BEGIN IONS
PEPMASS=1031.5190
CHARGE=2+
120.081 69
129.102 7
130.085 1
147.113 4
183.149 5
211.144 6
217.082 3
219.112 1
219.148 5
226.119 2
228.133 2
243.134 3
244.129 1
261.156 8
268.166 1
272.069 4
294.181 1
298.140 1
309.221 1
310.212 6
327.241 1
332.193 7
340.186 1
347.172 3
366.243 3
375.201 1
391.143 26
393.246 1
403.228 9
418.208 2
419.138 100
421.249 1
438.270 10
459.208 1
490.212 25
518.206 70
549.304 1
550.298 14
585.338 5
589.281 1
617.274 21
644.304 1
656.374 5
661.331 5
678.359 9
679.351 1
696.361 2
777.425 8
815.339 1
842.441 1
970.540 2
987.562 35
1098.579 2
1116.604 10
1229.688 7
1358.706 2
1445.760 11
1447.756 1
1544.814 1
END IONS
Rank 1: C(+39.99)GAFVVSELEPIVQFAANK
Est. probability: 70%
Assigned peaks: 120.081 -> imm F | 129.102 -> y1-H2O | 130.085 -> y1-NH3 | 147.113 -> y1 | 183.149 -> int(PI-CO) | 211.144 -> int(PI) | 217.082 -> int(SE) | 219.112 -> int(AF) | 228.133 -> int(VQ) | 243.134 -> int(EL) | 244.129 -> y2-NH3 | 261.156 -> y2 | 272.069 -> b3 | 310.212 -> int(PIV) | 332.193 -> y3 | 340.186 -> int(LEP) | 347.172 -> int(QFA) | 375.201 -> int(VQF) | 391.143 -> a4 | 403.228 -> y4 | 418.208 -> int(QFAA) | 419.138 -> b4 | 438.270 -> int(PIVQ) | 459.208 -> int(SELE) | 490.212 -> a5 | 518.206 -> b5 | 550.298 -> y5 | 585.338 -> int(PIVQF) | 589.281 -> a6 | 617.274 -> b6 | 656.374 -> int(PIVQFA) | 661.331 -> y6-NH3 | 678.359 -> y6 | 777.425 -> y7 | 815.339 -> b8-H2O | 970.540 -> y9-NH3 | 987.562 -> y9 | 1116.604 -> y10 | 1229.688 -> y11 | 1445.760 -> y13

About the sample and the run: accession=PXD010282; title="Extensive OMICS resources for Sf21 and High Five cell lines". The study covers Spodoptera frugiperda and Trichoplusia ni. The sample: strain: Sf21; material: cells; extract: tryptic peptides, high pH reversed-phase prefractionated; method: MaxQuant Andromeda peak list, HCD FTMS. Protease used: trypsin. Fragments with a clear isotope pattern were recalculated as singly charged ions.